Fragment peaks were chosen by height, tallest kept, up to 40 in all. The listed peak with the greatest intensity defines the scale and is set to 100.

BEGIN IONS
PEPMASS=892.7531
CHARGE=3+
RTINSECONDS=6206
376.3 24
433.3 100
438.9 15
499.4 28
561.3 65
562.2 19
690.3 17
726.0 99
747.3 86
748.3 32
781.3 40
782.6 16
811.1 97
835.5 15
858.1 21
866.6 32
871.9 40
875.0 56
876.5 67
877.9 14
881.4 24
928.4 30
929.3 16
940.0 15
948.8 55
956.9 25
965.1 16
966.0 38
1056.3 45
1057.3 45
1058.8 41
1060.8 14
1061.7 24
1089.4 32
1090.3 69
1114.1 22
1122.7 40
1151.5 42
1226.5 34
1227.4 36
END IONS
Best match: GYDYGPQFQGIC(+57.02)EATLEGEQGK(+229.16)
Assignment confidence: almost certain
PTMs: carbamidomethylation on C12 and a TMT 6/10/11-plex tag on K22 | Elemental formula: C114[13C]4H175N28[15N]O40S | Share of listed intensity explained: 70% | Taxon: Mus musculus | Observed mass: 2675.237 Da | Order not fixed by the main ion series: G1-Y4, P6-Q7, C12-L16
Fragment matches:
m/z 433.3: y2
m/z 726.0: y11^2
m/z 811.1: y13^2
m/z 747.3: y5
m/z 876.5: y6
m/z 561.3: y3
m/z 875.0: y14^2
m/z 948.8: y15^2
m/z 1056.3: b9
m/z 1058.8: b19^2
m/z 781.3: b7
m/z 1122.7: b20^2
m/z 1226.5: b11
m/z 748.3: y5 M+1
m/z 1089.4: y18^2
m/z 928.4: b8
m/z 499.4: b4
m/z 376.3: y1
m/z 562.2: y3 M+1
m/z 690.3: y4
m/z 782.6: y12^2
m/z 929.3: b8 M+1
m/z 835.5: b15-H2O^2
m/z 438.9: y6^2
m/z 1060.8: y17^2

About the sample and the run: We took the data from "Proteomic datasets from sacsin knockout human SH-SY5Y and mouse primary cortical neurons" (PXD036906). The sample is from Mus musculus. Digestion enzyme: trypsin. Fragmentation mode: CID. MS2 resolution: low (0.5 m/z tolerance).